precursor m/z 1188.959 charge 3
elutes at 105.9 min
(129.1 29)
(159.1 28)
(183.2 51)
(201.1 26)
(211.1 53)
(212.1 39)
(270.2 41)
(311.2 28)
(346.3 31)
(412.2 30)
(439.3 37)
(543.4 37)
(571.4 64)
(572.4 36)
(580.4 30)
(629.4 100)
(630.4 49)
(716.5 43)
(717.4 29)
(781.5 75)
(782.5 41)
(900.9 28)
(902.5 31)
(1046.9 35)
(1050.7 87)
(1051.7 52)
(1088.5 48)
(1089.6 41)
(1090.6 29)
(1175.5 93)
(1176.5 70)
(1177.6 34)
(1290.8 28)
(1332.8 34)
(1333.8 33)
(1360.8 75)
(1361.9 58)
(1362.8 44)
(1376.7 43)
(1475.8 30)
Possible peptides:
  RITTVPLPTAPNVPIIDYEVSISGEWSPWQAK (probable)
Modifications: none; Calculated mass: 3563.8664 Da; Bonds covered: 11 of 31; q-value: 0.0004; Protein: Cytoplasmic dynein 1 heavy chain 1 (Dync1h1, Q9JHU4); Precursor neutral mass: 3563.855 Da; Order not fixed by the main ion series: R1-I2, T3-V5, P6-L7, P8-A10, P11-V13, P14-I22, G24-E25, P28-W29, Q30-K32
Fragment assignments:
(129.1 29) y1-H2O or a1
(159.1 28) immonium W
(183.2 51) none
(201.1 26) y2-NH3
(211.1 53) none
(212.1 39) none
(270.2 41) b2
(311.2 28) none
(346.3 31) y3
(412.2 30) none
(439.3 37) none
(543.4 37) none
(571.4 64) b5
(572.4 36) none
(580.4 30) none
(629.4 100) y5
(630.4 49) y5 iso1
(716.5 43) y6
(717.4 29) none
(781.5 75) b7
(782.5 41) b7 iso1
(900.9 28) none
(902.5 31) y7
(1046.9 35) none
(1050.7 87) b10
(1051.7 52) b10 iso1
(1088.5 48) y9
(1089.6 41) y9 iso1
(1090.6 29) none
(1175.5 93) y10
(1176.5 70) y10 iso1
(1177.6 34) none
(1290.8 28) none
(1332.8 34) none
(1333.8 33) none
(1360.8 75) b13
(1361.9 58) b13 iso1
(1362.8 44) none
(1376.7 43) none
(1475.8 30) none

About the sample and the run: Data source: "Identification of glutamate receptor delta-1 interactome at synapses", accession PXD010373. The sample derives from Mus musculus. The sample: strain: Swiss; material: brain synaptic membrane fraction; time: postnatal day 15; extract: immunoprecipitation, on-bead tryptic digest. The protease used was trypsin. Instrument: Orbitrap Fusion Lumos, HCD. Low-resolution MS/MS; allow 0.5 m/z on fragment masses.